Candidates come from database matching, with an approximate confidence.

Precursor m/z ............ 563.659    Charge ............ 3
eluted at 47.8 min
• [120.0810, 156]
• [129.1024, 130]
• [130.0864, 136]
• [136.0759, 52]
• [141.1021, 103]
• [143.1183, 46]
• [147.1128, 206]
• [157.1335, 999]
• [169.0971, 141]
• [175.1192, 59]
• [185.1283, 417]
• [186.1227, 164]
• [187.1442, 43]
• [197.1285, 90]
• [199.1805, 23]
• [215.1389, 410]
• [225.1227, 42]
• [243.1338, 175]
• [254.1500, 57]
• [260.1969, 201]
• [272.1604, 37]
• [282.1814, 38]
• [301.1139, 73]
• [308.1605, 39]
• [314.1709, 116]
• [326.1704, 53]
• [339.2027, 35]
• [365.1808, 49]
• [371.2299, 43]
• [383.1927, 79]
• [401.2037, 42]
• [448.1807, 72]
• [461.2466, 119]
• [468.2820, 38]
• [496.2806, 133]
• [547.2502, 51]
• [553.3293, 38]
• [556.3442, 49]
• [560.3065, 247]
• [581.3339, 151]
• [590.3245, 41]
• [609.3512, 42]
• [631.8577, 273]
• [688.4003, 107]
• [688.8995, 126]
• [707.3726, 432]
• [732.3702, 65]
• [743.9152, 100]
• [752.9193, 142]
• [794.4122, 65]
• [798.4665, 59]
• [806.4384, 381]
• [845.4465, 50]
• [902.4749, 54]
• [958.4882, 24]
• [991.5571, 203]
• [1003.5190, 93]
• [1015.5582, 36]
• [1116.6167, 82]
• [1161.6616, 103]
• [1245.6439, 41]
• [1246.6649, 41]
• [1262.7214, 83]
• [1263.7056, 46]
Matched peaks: 147.11 y1+ +K, 260.20 y2+ +I, 560.31 y5+ +GNE, 707.37 y6+ +F, 806.44 y7+ +V, 991.56 y8+ +K[+57.0215], 496.28 y8++, 1161.66 y10+ +GL, 581.33 y10++, 631.86 y11++ +T, 688.40 y12++ +L, 752.92 y13++ +E, 185.13 b2+ +AL, 314.17 b3+ +E, 129.10 y1-H2O+, 130.09 y1-NH3+, 371.23 y3-H2O+, 743.92 y13-H2O++, 157.13 a2+, 187.14 LT-CO internal, 197.13 LT-H2O internal, 215.14 LT internal, 225.12 LE-H2O internal, 243.13 LE internal, 254.15 LTG-H2O internal, 272.16 LTG internal, 301.11 GNE internal, 401.20 ELTG internal, 448.18 FGNE internal, 120.08 F immonium, 688.90 y12++ isotope
Best match: ALELTGLK[+57.0215]VFGNEIK (prob. 90%)
Chemical formula: C77H129N19O23; Monoisotopic mass: 1687.9509 Da; Share of listed intensity explained: 74%; Bond coverage: 10 of 14; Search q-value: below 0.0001; Protein: Nucleolin (NCL, P19338); Residues: 363-377; Species: Homo sapiens; Order not fixed by the main ion series: A1-L2, G6-L7, G11-E13

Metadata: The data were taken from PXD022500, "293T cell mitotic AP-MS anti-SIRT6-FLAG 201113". The origin of the sample is Homo sapiens. The study asks how SIRT6 and the anaphase-promoting complex (APC/C) regulate each other during mitosis. HEK293T cells stably expressing FLAG-tagged SIRT6 or an empty vector were arrested in mitosis with paclitaxel, and anti-FLAG immunoprecipitates were analysed by affinity purification mass spectrometry to find SIRT6 interaction partners. Sample details: strain: HEK293T; material: cells; treatment: paclitaxel (mitotic arrest); time: mitosis; medium: DMEM with 10% fetal bovine serum; extract: anti-FLAG immunoprecipitation, in-gel digest. The protein sample was treated with trypsin for digestion. Peptides were fragmented with HCD and the spectra were recorded on Q Exactive HF.